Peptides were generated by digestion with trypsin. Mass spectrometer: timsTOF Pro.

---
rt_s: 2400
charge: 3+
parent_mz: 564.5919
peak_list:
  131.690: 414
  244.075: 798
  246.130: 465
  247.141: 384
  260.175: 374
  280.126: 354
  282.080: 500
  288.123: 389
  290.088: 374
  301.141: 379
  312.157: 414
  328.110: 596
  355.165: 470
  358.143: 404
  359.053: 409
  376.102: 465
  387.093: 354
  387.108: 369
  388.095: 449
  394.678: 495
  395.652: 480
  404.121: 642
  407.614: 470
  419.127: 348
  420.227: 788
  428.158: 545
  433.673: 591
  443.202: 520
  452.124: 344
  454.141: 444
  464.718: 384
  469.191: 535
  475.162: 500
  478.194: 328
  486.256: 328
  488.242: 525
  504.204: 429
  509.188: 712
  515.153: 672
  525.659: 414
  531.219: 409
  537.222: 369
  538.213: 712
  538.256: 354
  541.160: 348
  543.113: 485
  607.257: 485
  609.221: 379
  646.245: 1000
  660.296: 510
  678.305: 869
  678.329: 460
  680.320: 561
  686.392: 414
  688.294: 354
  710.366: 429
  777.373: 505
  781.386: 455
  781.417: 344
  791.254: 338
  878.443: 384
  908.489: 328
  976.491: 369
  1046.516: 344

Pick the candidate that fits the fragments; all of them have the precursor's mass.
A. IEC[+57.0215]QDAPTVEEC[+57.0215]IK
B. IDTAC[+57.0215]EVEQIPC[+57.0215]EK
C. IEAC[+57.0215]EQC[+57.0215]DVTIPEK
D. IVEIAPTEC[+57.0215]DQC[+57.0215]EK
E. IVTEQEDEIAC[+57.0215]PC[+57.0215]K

Answer: A

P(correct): 99%
Annotation: y3 = 420.227 | y8^2+ = 488.242 | b4 = 531.219 | b5 = 646.245 | y5-H2O = 660.296 | y5 = 678.305 | y6 = 777.373 | y7 = 878.443 | y9 = 1046.516